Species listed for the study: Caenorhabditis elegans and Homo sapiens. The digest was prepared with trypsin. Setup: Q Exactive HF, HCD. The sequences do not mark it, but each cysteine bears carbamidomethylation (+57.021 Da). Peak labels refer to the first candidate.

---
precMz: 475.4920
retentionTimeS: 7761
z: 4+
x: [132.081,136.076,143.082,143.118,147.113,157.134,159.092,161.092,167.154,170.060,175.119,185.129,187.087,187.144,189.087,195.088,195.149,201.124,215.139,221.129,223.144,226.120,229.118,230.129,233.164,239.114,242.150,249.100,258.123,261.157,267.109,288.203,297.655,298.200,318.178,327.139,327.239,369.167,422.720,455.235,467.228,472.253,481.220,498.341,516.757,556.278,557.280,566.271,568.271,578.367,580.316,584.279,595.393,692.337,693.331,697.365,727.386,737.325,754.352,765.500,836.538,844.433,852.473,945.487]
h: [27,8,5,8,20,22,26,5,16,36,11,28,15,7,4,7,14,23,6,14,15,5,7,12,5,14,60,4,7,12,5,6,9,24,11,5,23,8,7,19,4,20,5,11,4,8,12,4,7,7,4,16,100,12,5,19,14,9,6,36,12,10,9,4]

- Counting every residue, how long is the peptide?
  16 residues long.

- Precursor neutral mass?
  (m/z − 1.00728) × 4 = 1897.939 Da.

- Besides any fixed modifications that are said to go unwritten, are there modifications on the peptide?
  No, none to report.

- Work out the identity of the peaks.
  y1 at 147.11 | y2 at 261.16 | y3 at 318.18 | y4 at 455.24 | y5 at 584.28 | y6 at 697.37 | y7 at 844.43 | y7++ at 422.72 | y8 at 945.49 | y9++ at 516.76 | b6 at 754.35 | y5-H2O at 566.27 | immonium W at 159.09

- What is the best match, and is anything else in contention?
  WTHTIDLSTFLEHGNK 99%

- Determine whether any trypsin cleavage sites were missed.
  Missed cleavages: none.

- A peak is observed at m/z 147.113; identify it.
  Peak m/z 147.113 -> y1: the last residue (K), charge 1+.

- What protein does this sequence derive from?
  Ig-like domain-containing protein (wrk-1, Q5WRR1, Caenorhabditis elegans), residues 381 to 396.